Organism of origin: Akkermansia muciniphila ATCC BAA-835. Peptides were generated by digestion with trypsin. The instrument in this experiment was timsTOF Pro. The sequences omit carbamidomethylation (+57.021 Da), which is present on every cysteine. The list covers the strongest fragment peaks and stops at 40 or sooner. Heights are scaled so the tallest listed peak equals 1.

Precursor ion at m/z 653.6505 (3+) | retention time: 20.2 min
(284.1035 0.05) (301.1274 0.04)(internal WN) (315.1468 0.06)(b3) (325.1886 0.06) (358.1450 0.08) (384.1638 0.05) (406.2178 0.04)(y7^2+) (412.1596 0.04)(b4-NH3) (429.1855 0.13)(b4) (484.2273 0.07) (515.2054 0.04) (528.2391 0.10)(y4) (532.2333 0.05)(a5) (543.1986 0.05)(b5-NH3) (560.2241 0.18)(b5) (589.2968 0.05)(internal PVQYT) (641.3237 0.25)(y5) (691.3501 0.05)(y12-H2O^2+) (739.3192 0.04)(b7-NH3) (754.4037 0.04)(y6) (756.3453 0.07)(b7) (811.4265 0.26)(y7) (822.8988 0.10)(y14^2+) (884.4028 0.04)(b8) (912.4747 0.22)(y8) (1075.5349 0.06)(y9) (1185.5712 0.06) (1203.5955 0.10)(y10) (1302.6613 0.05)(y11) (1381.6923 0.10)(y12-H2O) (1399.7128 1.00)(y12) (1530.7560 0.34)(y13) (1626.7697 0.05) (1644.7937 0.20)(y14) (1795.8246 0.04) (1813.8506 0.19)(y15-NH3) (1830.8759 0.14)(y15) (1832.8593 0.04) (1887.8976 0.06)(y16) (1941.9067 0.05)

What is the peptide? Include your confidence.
{"AGWNMPVQYTGILDEHK": "99%"}

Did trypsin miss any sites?
Zero.

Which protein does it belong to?
Aminomethyltransferase (gcvT, B2UNH2), residues 26 to 42.

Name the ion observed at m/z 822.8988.
m/z 822.8988: y14^2+, the last 14 residues (NMPVQYTGILDEHK), charge 2+.